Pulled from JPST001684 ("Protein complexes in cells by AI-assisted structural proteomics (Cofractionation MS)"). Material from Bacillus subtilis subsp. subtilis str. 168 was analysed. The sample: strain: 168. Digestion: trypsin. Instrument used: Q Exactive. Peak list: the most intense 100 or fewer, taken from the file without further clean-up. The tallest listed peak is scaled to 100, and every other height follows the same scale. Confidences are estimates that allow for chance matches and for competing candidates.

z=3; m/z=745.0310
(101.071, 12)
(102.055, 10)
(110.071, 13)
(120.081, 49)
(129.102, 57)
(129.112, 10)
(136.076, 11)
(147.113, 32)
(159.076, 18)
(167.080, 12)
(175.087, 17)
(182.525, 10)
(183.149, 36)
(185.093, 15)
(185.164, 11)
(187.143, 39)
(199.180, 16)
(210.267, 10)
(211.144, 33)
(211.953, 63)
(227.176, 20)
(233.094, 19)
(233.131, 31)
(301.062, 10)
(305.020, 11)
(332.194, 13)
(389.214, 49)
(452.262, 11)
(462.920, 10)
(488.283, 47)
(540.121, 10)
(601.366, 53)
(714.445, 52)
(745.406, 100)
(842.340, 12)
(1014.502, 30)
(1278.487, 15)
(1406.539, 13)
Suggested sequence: EMGYHIETSDDQLLIVGGQK (strong, 90%)
Mods: none
Mass error: -0.9 ppm
Explained intensity: 42%
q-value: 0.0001
Organism: Bacillus subtilis
Measured neutral mass: 2232.071 Da
Order not shown by the fragments: E1-D11, G18-Q19
Fragment assignments:
- 101.071: immonium Q
- 102.055: a1
- 110.071: immonium H
- 129.102: y1-H2O
- 136.076: immonium Y
- 147.113: y1
- 233.094: a2
- 332.194: y3
- 389.214: y4
- 488.283: y5
- 601.366: y6
- 714.445: y7
- 842.340: b7-H2O
- 1278.487: b11
- 1406.539: b12